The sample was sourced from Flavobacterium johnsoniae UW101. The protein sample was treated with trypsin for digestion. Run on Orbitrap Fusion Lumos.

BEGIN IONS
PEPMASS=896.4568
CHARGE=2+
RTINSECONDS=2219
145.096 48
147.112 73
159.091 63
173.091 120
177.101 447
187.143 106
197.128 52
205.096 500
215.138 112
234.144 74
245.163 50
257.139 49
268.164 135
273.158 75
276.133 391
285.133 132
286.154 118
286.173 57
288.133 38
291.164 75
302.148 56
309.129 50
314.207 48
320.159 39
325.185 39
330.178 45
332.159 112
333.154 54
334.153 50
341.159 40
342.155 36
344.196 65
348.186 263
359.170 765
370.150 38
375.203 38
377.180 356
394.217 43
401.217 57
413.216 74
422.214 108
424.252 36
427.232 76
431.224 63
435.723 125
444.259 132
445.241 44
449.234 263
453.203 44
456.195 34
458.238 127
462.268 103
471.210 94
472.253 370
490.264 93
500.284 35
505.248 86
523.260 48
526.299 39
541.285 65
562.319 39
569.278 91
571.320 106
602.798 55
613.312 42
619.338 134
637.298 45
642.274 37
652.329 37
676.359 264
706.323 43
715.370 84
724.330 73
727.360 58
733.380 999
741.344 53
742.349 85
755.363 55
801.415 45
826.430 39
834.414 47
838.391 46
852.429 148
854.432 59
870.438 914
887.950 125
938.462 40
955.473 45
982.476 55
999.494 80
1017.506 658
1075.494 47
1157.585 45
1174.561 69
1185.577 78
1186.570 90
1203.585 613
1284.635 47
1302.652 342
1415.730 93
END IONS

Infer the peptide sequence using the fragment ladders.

Taking the precursor at m/z 896.4568 with its charge of 2+, we get a neutral mass of 1790.899 Da.

Start at 19.018 (water plus a proton) and follow the y series from the C-terminus:
y1 147.112: +128.094 = K
y2 234.144: +87.032 = S
y3 291.164: +57.020 = G
y4 348.186: +57.022 = G
y5 449.234: +101.048 = T
y6 562.319: +113.085 = L/I
y7 619.338: +57.019 = G
y8 676.359: +57.021 = G
y9 733.380: +57.021 = G
y10 870.438: +137.058 = H
y11 1017.506: +147.068 = F
y12 1203.585: +186.079 = W
y13 1302.652: +99.067 = V
y14 1415.730: +113.078 = L/I
MH+ - last y ion: 376.18 = a stretch that the mass alone does not identify

b ladder, read from the N-terminal end, beginning with a proton (1.007):
b2 205.096: +204.089 = possibly F + G (order not shown)
b3 276.133: +71.037 = A
b4 377.180: +101.047 = T
b5 490.264: +113.084 = L/I

Result: <204.089>ATLVWFHGGGLTGGSK, incomplete where a mass is shown. Read L as L or I.

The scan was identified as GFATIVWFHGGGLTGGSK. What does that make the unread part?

GF accounts for the 204.089 gap (calc. 204.090).
Calculated mass 1790.910 Da; observed 1790.899 Da.

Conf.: 99%
Peak labels:
147.11  y1
234.14  y2
291.16  y3
348.19  y4
449.23  y5
562.32  y6
619.34  y7
676.36  y8
733.38  y9
870.44  y10
435.72  y10^2+
1017.51  y11
1203.59  y12
1302.65  y13
1415.73  y14
205.10  b2
276.13  b3
377.18  b4
490.26  b5
273.16  y3-H2O
330.18  y4-H2O
431.22  y5-H2O
715.37  y9-H2O
852.43  y10-H2O
999.49  y11-H2O
1185.58  y12-H2O
1284.64  y13-H2O
359.17  b4-H2O
472.25  b5-H2O
571.32  b6-H2O
177.10  a2
462.27  a5
887.95  precursor-NH3^2+
145.10  int AT-CO
173.09  int AT
187.14  int TI-CO
197.13  int TI-H2O
215.14  int TI
257.14  int FH-CO
268.16  int ATI-H2O
285.13  int FH
286.15  int VW
286.17  int ATI
302.15  int FAT-H2O
309.13  int HGGG
314.21  int TIV
320.16  int FAT
334.15  int WF
342.16  int FHG
471.21  int WFH
500.28  int TIVW
159.09  immonium W
1186.57  y12-H2O iso1